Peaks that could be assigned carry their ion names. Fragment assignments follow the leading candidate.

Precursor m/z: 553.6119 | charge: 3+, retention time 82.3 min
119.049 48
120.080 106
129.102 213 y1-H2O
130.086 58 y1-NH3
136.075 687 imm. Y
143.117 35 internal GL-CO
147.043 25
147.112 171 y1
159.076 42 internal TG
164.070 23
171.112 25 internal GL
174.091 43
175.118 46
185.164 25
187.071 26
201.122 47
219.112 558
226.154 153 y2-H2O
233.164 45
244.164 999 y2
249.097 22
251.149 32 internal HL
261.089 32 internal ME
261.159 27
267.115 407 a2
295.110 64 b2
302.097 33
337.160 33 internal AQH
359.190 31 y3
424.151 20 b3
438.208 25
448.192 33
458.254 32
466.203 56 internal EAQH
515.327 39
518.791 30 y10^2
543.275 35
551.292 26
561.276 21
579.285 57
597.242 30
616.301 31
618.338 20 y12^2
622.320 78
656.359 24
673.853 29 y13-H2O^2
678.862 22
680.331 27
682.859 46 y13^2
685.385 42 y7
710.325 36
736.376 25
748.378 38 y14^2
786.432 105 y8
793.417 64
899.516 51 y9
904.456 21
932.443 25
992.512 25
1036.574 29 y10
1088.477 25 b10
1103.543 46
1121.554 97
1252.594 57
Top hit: YMEAQHLTGGLVDPK - 99%
Calculated monoisotopic mass: 1657.8134 Da; Explained intensity: 64%; Cleavages seen: 11 of 14; Source protein: Envoplakin a (evpla, A0A671YGU6); Location: 1893-1907; Organism: Sparus aurata; Order not fixed by the main ion series: A4-Q5, L11-V12

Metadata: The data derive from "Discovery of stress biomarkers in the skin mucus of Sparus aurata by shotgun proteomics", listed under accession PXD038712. Sample origin: Sparus aurata. The sample: material: skin mucus; treatment: hypoxia. The protein sample was treated with trypsin for digestion. Which instrument? Q Exactive.